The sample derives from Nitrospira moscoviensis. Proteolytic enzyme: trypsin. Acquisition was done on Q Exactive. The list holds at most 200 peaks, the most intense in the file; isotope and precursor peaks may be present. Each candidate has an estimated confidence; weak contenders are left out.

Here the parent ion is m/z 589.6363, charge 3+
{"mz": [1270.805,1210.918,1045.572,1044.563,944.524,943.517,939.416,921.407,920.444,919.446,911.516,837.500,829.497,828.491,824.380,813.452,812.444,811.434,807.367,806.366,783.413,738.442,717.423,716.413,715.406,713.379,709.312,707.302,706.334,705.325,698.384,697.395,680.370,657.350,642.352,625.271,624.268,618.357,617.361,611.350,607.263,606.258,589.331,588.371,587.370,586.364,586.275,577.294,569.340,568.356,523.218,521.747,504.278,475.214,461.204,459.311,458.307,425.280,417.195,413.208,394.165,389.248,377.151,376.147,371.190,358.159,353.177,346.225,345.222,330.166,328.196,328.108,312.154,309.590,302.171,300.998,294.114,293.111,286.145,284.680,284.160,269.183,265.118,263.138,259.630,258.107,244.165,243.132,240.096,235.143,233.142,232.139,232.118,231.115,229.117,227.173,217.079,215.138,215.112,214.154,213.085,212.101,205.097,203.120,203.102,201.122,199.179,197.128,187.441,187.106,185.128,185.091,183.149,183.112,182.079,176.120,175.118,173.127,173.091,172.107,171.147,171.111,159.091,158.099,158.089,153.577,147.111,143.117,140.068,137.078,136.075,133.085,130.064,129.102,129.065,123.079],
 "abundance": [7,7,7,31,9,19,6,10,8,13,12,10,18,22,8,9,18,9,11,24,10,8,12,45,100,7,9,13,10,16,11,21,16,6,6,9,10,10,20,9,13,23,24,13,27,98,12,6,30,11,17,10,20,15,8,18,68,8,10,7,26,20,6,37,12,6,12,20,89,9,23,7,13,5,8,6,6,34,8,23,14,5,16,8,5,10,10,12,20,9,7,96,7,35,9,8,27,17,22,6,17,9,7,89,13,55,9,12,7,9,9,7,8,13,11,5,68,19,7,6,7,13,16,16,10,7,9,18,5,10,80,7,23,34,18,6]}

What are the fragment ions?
{"175.118": "y1", "232.139": "y2", "345.222": "y3", "458.307": "y4", "586.364": "y5", "715.406": "y6", "828.491": "y7", "943.517": "y8", "1044.563": "y9", "231.115": "b2", "523.218": "b4", "624.268": "b5", "824.380": "b7", "939.416": "b8", "158.089": "y1-17", "215.112": "y2-17", "328.196": "y3-17", "569.340": "y5-17", "697.395": "y6-18", "698.384": "y6-17", "606.258": "b5-18", "705.325": "b6-18", "806.366": "b7-18", "203.120": "a2", "143.117": "int. LG-28", "171.111": "int. LG", "173.127": "int. TV-28", "183.112": "int. TV-18", "199.179": "int. LL-28", "201.122": "int. TV", "215.138": "int. IE-28", "217.079": "int. TD", "227.173": "int. LL", "229.117": "int. DI", "235.143": "int. VY-28", "240.096": "int. EQ-18", "243.132": "int. IE", "258.107": "int. EQ", "263.138": "int. VY", "265.118": "int. YE-28", "284.160": "int. TVT-18", "293.111": "int. YE", "302.171": "int. TVT", "312.154": "int. ETV-18", "330.166": "int. ETV", "358.159": "int. DIE", "371.190": "int. IEQ", "417.195": "int. TVTD", "136.075": "imm(Y)", "137.078": "imm(Y) M+1", "176.120": "y1 M+1", "232.118": "b2 M+1", "233.142": "y2 M+1", "294.114": "int. YE M+1", "346.225": "y3 M+1", "459.311": "y4 M+1", "587.370": "y5 M+1", "588.371": "y5 M+2", "607.263": "b5-18 M+1", "706.334": "b6-18 M+1", "716.413": "y6 M+1", "717.423": "y6 M+2", "807.367": "b7-18 M+1", "829.497": "y7 M+1", "944.524": "y8 M+1", "1045.572": "y9 M+1"}

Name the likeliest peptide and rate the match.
{"MVYETVTDIEQLLGR": "high, 99%"}